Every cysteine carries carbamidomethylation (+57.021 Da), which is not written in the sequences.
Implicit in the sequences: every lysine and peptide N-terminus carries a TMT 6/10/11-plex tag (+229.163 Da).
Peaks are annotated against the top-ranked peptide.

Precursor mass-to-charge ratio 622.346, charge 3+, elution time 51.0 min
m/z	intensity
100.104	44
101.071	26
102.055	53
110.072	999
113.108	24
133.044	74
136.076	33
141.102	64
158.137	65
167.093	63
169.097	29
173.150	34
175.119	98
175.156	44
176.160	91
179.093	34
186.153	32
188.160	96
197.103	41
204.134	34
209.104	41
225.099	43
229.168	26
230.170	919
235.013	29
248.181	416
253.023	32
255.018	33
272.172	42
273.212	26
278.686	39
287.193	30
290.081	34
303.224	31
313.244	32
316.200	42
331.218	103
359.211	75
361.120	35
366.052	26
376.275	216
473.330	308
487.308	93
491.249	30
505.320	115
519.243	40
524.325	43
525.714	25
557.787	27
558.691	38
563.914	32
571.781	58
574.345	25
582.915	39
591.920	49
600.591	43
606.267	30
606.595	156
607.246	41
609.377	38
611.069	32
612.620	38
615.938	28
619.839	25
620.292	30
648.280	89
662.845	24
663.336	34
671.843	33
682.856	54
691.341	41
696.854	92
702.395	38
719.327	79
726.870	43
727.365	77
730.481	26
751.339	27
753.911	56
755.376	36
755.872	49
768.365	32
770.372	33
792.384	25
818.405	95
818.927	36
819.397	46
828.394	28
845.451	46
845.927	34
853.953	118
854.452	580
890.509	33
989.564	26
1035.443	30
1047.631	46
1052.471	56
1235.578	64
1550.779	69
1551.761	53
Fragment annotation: imm(E) = 102.06, imm(C(cam)) = 133.04, cleaved tag = 230.17, a1 = 331.22, b1 = 359.21, y1 = 376.28, y2 = 473.33, a2 = 491.25, b2 = 519.24, y5 2+ = 524.33, y7 2+ = 609.38, a3 = 620.29, b3 = 648.28, b8 2+ = 696.85, b4 = 719.33, y9 2+ = 753.91, b5 = 818.41, b7 = 1035.44, y5 = 1047.63
Match: ECEAVCGKPK
Chance of being right: 99%
Share of listed intensity explained: 31%
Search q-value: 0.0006
Species: Bos taurus
Observed mass: 1864.016 Da
Residues the ladder does not order: C6-G7

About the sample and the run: Species sampled: Bos taurus. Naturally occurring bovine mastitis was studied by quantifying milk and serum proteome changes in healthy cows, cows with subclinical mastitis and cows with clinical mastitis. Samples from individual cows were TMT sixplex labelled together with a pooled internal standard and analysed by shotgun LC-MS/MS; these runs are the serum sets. Conditions of this sample: material: serum. Protein cleavage by trypsin. Mass spectrometer: Q Exactive.